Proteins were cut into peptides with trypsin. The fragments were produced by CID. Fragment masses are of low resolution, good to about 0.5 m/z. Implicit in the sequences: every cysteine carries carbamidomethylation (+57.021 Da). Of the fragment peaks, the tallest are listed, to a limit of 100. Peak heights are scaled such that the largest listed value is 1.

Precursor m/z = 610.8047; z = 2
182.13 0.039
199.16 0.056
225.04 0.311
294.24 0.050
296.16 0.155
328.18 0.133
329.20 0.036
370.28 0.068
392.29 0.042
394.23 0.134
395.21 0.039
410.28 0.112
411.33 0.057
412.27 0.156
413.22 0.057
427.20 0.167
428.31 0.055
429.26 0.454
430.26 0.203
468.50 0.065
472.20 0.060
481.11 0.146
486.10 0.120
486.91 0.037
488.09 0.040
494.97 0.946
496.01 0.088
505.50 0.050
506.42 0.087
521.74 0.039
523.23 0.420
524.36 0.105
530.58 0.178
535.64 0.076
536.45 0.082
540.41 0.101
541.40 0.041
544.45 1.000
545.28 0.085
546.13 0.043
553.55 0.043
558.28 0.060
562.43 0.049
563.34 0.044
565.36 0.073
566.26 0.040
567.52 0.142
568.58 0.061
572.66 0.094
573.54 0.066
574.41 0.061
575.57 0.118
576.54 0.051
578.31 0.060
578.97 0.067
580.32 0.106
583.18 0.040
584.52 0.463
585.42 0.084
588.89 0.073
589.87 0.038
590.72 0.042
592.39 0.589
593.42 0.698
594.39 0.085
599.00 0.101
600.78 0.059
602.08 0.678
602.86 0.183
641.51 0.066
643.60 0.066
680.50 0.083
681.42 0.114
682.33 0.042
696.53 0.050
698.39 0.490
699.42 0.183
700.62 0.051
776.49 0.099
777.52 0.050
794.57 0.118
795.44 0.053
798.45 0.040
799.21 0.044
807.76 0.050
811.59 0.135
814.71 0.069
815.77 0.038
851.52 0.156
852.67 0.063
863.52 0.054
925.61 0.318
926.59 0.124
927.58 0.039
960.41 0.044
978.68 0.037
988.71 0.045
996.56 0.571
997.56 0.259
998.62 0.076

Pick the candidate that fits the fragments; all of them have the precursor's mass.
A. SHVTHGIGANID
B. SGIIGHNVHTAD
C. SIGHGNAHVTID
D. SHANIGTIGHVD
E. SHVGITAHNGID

D; SHANIGTIGHVD. The b and y ions that match come to 9 for A, 5 for B, 8 for C, 20 for D and 5 for E.

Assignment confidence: 0.99
Interpreted peaks:
mz,ion
225.04,b2+
296.16,b3+
370.28,y3+
392.29,b4-H2O+
410.28,b4+
427.20,y4+
428.31,y4+ M+1
494.97,b10++
506.42,b5-NH3+
523.23,b5+
524.36,b5+ M+1
540.41,y5+
541.40,y5+ M+1
544.45,b11++
567.52,y11++
580.32,b6+
602.08,prec-H2O++
681.42,b7+
682.33,b7+ M+1
698.39,y7+
699.42,y7+ M+1
776.49,b8-H2O+
794.57,b8+
795.44,b8+ M+1
811.59,y8+
851.52,b9+
852.67,b9+ M+1
925.61,y9+
926.59,y9+ M+1
996.56,y10+
997.56,y10+ M+1